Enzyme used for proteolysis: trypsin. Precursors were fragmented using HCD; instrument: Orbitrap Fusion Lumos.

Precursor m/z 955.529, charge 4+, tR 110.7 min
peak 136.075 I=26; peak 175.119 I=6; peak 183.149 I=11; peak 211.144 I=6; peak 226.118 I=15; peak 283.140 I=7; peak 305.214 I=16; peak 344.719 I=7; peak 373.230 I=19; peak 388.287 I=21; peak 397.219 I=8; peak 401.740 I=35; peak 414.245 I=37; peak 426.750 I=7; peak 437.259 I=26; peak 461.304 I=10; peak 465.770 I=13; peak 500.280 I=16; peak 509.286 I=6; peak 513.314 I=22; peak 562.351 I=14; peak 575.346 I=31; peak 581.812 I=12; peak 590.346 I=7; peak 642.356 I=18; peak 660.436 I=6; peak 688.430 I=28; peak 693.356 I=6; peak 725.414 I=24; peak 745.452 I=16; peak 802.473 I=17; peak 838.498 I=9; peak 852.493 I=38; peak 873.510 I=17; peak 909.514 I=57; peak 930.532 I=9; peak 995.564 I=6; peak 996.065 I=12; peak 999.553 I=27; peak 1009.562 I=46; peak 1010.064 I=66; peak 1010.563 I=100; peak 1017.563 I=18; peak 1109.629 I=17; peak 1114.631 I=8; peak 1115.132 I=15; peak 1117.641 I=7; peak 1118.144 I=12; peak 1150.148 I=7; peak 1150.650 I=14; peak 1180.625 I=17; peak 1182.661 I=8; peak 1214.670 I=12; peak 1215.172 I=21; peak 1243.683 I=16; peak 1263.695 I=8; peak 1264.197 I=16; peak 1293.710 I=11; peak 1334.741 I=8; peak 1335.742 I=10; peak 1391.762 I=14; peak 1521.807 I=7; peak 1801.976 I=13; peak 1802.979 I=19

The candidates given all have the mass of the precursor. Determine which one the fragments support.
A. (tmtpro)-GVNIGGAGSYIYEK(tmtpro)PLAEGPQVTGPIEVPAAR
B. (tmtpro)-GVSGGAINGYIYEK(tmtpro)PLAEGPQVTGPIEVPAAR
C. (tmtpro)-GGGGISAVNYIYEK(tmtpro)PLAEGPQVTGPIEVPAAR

Candidate A, (tmtpro)-GVNIGGAGSYIYEK(tmtpro)PLAEGPQVTGPIEVPAAR.

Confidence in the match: 0.99
Assigned peaks: 1010.56 = y10; 1010.06 = b14^2 iso1; 909.51 = y9; 1009.56 = b14^2; 852.49 = y8; 414.25 = y4; 575.35 = b3; 688.43 = b4; 999.55 = b9-H2O; 136.08 = immonium Y; 725.41 = YEK(tmtpro) internal; 513.31 = y5; 1215.17 = b18^2 iso1; 1802.98 = y18 iso1; 1017.56 = b9; 642.36 = y6; 1180.63 = b10; 873.51 = b7; 1109.63 = y11; 802.47 = b6; 1264.20 = y21^2 iso1; 745.45 = b5; 305.21 = cleaved tag; 226.12 = PQ internal; 1115.13 = b16^2 iso1; 1391.76 = y14; 562.35 = EK(tmtpro) internal; 1150.65 = b17^2 iso1; 1801.98 = y18; 1118.14 = y19^2 iso1; 1214.67 = b18^2; 183.15 = PL-CO internal; 1293.71 = b11; 461.30 = b2; 1335.74 = y13 iso1; 838.50 = IYEK(tmtpro) internal; 930.53 = b8; 1114.63 = b16^2; 1334.74 = y13; 397.22 = y4-NH3; 1263.70 = y21^2; 1150.15 = b17^2; 426.75 = y8^2; 283.14 = GPQ internal; 1117.64 = y19^2; 660.44 = a4; 211.14 = PL internal; 175.12 = y1